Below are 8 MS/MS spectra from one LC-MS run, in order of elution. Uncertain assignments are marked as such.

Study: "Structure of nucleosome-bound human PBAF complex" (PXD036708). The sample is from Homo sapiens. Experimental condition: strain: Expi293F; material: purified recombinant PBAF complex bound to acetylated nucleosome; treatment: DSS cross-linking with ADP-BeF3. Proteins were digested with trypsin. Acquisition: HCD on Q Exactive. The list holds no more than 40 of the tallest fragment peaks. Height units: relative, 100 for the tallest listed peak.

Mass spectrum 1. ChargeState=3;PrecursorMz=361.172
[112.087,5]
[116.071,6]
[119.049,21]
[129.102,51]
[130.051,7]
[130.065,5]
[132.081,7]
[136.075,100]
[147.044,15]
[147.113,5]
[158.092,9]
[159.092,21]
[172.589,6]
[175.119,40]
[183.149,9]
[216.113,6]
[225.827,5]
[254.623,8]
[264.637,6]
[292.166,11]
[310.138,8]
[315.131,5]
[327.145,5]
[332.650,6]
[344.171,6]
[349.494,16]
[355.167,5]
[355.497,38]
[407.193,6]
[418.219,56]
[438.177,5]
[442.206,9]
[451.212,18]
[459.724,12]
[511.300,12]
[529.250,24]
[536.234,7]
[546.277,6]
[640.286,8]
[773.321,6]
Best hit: YKN[Deamidated]EQGWR
Match probability: 0.99
Cleavages seen: 6 of 7 | Protein: SWI/SNF complex subunit SMARCC1 (SMARCC1, Q92922) | Residues the ladder does not order: G6-W7
Interpreted peaks:
112.09,imm. R-NH3
136.08,imm. Y
158.09,y1-NH3
159.09,imm. W
172.59,y2-NH3++
175.12,y1
292.17,b2
315.13,int EQG
332.65,b5++
344.17,y2-NH3
355.17,parent-H2O+++
355.50,parent-NH3+++
407.19,b3
418.22,y3
451.21,y7-NH3++
459.72,y7++
529.25,y4-NH3
536.23,b4
546.28,y4
773.32,y6-NH3

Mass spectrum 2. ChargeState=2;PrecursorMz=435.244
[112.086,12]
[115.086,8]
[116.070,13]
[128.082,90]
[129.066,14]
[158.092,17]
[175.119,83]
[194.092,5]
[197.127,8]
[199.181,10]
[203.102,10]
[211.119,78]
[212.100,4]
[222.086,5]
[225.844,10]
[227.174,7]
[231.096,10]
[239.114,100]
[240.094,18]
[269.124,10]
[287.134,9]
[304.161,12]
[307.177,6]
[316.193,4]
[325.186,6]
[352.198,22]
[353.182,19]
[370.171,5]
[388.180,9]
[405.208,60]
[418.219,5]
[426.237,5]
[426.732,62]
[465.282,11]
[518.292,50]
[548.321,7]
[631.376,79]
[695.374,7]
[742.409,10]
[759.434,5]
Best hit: unassigned

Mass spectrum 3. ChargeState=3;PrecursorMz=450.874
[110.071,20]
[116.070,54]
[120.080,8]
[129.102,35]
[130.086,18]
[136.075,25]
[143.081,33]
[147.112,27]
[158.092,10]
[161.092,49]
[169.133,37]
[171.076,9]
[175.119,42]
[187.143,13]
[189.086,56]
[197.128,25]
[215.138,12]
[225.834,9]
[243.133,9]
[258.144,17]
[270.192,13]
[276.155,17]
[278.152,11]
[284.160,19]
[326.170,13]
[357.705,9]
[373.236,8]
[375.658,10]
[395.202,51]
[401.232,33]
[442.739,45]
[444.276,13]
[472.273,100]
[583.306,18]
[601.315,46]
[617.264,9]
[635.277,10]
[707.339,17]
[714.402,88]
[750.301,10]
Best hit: RLMAEDE[Dehydrated]EGYR
Match probability: 0.40
Close rivals: RLMAEDEE[Dehydrated]GYR (prob. 0.40); RLMAED[Dehydrated]EEGYR (prob. 0.10)
Localization is not certain.
Interpreted peaks (best match):
136.08,imm. Y
158.09,y1-NH3
175.12,y1
270.19,b2
373.24,a3
375.66,y6++
395.20,y3
401.23,b3
444.28,a4
472.27,b4
583.31,b5-H2O
601.32,b5
617.26,y5-H2O
635.28,y5
750.30,y6

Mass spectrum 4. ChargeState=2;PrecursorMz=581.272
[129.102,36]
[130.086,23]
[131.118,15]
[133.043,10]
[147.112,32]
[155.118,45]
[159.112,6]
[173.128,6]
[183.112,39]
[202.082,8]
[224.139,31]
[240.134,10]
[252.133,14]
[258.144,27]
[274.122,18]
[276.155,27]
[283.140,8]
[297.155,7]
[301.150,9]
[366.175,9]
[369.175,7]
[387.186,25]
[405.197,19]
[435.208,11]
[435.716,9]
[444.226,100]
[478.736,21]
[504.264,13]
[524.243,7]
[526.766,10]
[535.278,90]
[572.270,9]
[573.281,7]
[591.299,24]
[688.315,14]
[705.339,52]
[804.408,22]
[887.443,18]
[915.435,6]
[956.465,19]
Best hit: no confident match

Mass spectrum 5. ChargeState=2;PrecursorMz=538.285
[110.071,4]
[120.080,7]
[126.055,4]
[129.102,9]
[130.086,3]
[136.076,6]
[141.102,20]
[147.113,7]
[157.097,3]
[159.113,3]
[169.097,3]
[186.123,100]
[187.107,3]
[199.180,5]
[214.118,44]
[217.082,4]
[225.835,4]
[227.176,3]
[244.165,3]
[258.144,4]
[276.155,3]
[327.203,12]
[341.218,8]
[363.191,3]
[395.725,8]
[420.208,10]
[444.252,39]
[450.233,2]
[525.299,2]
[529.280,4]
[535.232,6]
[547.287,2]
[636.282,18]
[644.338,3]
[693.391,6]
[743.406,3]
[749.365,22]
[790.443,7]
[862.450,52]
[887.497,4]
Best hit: [Carbamyl]-GILLTDGSEK
Match probability: 0.80
Interpreted peaks:
129.10,y1-H2O
130.09,y1-NH3
147.11,y1
186.12,a2
199.18,int IL-CO
214.12,b2
217.08,int TD
227.18,int IL
258.14,y2-H2O
276.16,y2
327.20,b3
420.21,y4
529.28,parent-H2O++
535.23,y5
636.28,y6
749.37,y7
862.45,y8

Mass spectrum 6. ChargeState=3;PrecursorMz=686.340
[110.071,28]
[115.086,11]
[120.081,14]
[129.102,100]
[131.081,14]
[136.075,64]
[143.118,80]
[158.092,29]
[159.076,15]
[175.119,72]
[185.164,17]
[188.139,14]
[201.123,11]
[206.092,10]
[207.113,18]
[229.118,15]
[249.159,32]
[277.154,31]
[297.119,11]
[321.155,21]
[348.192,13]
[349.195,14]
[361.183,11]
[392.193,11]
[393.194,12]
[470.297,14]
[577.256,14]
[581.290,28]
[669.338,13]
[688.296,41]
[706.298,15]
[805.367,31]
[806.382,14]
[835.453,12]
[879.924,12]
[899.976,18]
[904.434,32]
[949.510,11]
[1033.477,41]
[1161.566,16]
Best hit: [Carbamidomethyl]-LQQVLQMESHIQSTSDR
Match probability: 0.25
Interpreted peaks:
110.07,imm. H
143.12,a1
158.09,y1-NH3
175.12,y1
879.92,y15++

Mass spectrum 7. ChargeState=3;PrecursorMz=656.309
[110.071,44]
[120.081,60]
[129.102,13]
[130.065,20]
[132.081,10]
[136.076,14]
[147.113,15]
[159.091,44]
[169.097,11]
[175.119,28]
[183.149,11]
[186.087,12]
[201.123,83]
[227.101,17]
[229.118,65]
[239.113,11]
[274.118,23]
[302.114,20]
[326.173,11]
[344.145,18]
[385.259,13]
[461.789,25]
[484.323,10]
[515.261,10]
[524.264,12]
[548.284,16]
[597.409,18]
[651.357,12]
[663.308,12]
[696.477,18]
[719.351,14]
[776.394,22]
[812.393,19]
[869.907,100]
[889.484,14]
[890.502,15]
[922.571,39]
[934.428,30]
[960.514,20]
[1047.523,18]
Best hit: VEDWDSFQAILDHTYK
Match probability: 0.99
Cleavages seen: 10 of 15 | Protein: Actin-like protein 6A (ACTL6A, O96019) | Residues the ladder does not order: D5-Q8, H13-Y15
Interpreted peaks:
110.07,imm. H
120.08,imm. F
129.10,y1-H2O
136.08,imm. Y
147.11,y1
159.09,imm. W
201.12,a2
229.12,b2
239.11,int HT
274.12,int DW-CO
302.11,int DW
344.15,b3
548.28,y4
663.31,y5
719.35,y12++
776.39,y6
812.39,y13++
869.91,y14++
889.48,y7
934.43,y15++
960.51,y8

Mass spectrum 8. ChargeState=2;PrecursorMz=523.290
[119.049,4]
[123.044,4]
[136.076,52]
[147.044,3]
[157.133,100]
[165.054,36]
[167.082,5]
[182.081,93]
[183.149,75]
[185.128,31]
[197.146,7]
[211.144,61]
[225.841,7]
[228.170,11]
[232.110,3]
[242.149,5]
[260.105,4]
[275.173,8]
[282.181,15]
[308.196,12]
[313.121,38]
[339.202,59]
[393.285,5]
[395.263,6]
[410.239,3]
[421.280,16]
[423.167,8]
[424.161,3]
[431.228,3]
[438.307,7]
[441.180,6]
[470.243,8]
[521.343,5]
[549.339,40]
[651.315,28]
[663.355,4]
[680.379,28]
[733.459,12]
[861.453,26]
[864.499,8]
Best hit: AIPLPIQMY
Match probability: 0.99
Cleavages seen: 6 of 8 | Protein: AT-rich interactive domain-containing protein 2 (ARID2, Q68CP9) | Residues the ladder does not order: A1-I2, P5-I6
Interpreted peaks:
136.08,imm. Y
157.13,a2
182.08,y1
183.15,int IP-CO
185.13,b2
211.14,int IP
232.11,int QM-CO
242.15,int IQ
260.11,int QM
282.18,b3
308.20,int PLP
313.12,y2
339.20,int PIQ
395.26,b4
421.28,int IPLP
423.17,y3-H2O
441.18,y3
470.24,int PIQM
549.34,int PLPIQ
651.32,y5
680.38,int PLPIQM
733.46,b7
861.45,y7
864.50,b8